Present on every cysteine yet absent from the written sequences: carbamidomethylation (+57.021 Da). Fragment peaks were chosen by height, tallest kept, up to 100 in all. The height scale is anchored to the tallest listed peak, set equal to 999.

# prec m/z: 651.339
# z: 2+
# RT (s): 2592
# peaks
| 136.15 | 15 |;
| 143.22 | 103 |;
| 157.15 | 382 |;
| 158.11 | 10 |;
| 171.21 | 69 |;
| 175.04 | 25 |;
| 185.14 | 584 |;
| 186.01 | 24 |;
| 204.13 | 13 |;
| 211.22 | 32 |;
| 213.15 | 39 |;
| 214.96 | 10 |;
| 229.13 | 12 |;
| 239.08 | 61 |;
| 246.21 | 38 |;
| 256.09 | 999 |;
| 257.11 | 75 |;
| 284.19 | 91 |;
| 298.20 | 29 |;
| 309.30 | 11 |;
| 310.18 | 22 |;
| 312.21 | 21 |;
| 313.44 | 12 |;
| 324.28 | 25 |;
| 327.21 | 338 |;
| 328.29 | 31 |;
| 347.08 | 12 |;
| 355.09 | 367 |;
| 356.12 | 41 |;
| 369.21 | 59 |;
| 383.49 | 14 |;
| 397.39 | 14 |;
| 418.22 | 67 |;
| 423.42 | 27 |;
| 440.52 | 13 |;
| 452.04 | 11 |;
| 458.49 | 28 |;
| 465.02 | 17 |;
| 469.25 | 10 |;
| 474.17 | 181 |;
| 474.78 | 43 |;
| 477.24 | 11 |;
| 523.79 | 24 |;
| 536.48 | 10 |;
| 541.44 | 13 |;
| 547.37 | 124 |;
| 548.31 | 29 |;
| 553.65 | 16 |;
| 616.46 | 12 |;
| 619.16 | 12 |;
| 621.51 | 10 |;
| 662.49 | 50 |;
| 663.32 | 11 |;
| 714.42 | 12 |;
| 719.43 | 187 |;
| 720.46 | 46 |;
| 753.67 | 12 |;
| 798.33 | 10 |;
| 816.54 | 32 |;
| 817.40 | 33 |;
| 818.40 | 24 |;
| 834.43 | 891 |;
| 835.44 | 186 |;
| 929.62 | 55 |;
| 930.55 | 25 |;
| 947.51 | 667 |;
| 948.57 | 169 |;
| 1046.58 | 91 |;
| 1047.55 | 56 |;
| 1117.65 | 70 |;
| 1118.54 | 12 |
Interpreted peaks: 157.15 (a2); 175.04 (y1); 185.14 (b2); 246.21 (y2); 256.09 (b3); 327.21 (a4); 418.22 (y4); 474.17 (y9^2+); 523.79 (y10^2+); 547.37 (y5); 548.31 (y5 13C); 662.49 (y6); 663.32 (y6 13C); 719.43 (y7); 720.46 (y7 13C); 816.54 (y8-H2O); 817.40 (y8-NH3); 834.43 (y8); 835.44 (y8 13C); 929.62 (y9-H2O); 947.51 (y9); 948.57 (y9 13C); 1046.58 (y10); 1047.55 (y10 13C); 1117.65 (y11); 1118.54 (y11 13C)
ID: AIAVIN[+0.9840]GDEATAR (confidence 90%)
Modified residues: deamidation on N6
Molecular formula: C54H92N16O21
Theoretical neutral mass: 1300.6623 Da
Intensity explained: 78%
Backbone bonds with an ion: 10 of 12

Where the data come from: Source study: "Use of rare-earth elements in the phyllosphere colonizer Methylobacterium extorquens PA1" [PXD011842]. Sample from Methylorubrum extorquens PA1. Cells lysed in 8 M urea by sonication, reduced with TCEP, alkylated with iodoacetamide, trypsin-digested, C18-desalted; nanoLC on a 50 cm EASY-Spray C18 column, Orbitrap Fusion DDA top-speed with HCD and ion-trap MS2. The sample: strain: PA1; material: bacterial cells. The peptides come from proteins digested with trypsin. Acquisition: HCD on Orbitrap Fusion. Expect fragment mass errors of up to 0.5 m/z.